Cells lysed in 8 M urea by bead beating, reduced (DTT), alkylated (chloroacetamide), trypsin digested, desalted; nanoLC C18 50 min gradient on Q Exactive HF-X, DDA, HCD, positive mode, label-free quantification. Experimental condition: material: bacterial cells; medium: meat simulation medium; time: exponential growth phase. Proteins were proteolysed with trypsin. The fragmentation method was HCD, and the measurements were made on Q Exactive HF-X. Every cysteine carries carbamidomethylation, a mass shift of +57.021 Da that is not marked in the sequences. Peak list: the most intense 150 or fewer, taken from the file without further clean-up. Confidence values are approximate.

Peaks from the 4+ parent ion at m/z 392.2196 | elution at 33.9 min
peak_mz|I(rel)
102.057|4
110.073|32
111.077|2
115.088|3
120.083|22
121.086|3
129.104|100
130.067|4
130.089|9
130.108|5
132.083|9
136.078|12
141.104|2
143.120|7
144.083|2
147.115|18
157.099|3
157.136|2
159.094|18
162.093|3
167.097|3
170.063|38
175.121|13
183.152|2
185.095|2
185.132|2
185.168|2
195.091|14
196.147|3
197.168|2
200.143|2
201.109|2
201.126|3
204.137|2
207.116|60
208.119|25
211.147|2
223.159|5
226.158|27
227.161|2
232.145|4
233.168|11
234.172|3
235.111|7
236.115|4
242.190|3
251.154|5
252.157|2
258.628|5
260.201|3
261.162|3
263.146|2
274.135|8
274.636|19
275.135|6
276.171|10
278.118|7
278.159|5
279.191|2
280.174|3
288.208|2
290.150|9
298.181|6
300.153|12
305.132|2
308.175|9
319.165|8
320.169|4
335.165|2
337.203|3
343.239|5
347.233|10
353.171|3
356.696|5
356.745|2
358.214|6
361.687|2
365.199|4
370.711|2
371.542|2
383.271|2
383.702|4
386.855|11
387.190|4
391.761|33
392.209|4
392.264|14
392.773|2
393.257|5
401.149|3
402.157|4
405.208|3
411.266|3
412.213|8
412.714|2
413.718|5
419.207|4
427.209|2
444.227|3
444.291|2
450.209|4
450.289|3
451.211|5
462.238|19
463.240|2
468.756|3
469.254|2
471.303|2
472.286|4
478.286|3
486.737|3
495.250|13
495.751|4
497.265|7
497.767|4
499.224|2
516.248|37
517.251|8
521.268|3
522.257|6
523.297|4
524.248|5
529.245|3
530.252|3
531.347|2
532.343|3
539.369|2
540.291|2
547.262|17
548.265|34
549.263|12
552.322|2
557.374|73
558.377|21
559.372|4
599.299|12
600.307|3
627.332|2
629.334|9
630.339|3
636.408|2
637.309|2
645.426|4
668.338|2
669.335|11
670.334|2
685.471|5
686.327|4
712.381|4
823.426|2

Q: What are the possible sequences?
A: KITETGLGHIPEDR, probability 99%

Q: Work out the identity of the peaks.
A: 175.121 -> y1, 290.150 -> y2, 516.248 -> y4, 258.628 -> y4++, 629.334 -> y5, 383.702 -> y6++, 412.213 -> y7++, 468.756 -> y8++, 497.265 -> y9++, 242.190 -> b2, 343.239 -> b3, 472.286 -> b4, 499.224 -> y4-NH3, 444.291 -> a4, 102.057 -> imm(E), 110.073 -> imm(H), 111.077 -> imm(H) 13C, 412.714 -> y7++ 13C, 469.254 -> y8++ 13C, 497.767 -> y9++ 13C, 517.251 -> y4 13C, 630.339 -> y5 13C

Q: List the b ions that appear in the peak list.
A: b2, b3 and b4.

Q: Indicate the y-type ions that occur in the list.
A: y1, y2, y4, y5, y6, y7, y8 and y9.

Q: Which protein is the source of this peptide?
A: Heme ABC transporter ATP-binding protein (CKN69_12510, A0A2R8A253, Carnobacterium divergens), residues 331 to 344; the same sequence is also encoded elsewhere (other genes: 3).

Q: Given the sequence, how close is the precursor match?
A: Calculated m/z: 392.2125; error: +18.1 ppm.